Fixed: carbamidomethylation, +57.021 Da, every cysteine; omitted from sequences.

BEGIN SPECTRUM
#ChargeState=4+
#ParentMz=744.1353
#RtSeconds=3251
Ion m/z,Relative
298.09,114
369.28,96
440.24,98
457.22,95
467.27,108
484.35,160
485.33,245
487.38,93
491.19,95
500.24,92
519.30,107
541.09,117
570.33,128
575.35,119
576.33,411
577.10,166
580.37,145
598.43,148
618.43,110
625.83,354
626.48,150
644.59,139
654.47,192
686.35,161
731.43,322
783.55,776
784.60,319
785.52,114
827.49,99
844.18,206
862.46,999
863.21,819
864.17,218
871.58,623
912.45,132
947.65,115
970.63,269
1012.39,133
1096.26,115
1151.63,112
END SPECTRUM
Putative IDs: {"RLEAALEPAEAVPFTDEDFAAHPHLVK": 0.90}
Modified residues: none; Molecular formula: C135H205N35O41; Calculated mass: 2972.5032 Da; Mass error: +3.0 ppm; Share of listed intensity explained: 42%; Cleavages seen: 6 of 26; Protein's organism: Cutibacterium granulosum; Precursor neutral mass: 2972.512 Da
Peak assignments: 862.46 is y15++ | 783.55 is b7 or y7-H2O | 576.33 is b11++ | 625.83 is b12++ | 731.43 is y20+++ or y13-H2O++ | 654.47 is b6 | 1012.39 is y18++ | 575.35 is y5-H2O or y15+++ | 541.09 is b10++ | 1096.26 is y20++ | 947.65 is y17++ | 1151.63 is b11

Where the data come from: Origin (species): Cutibacterium granulosum DSM 20700. Proteins were subjected to digestion with trypsin. The instrument was Orbitrap Fusion Lumos, and the fragmentation method was CID. Expect fragment mass errors of up to 0.5 m/z.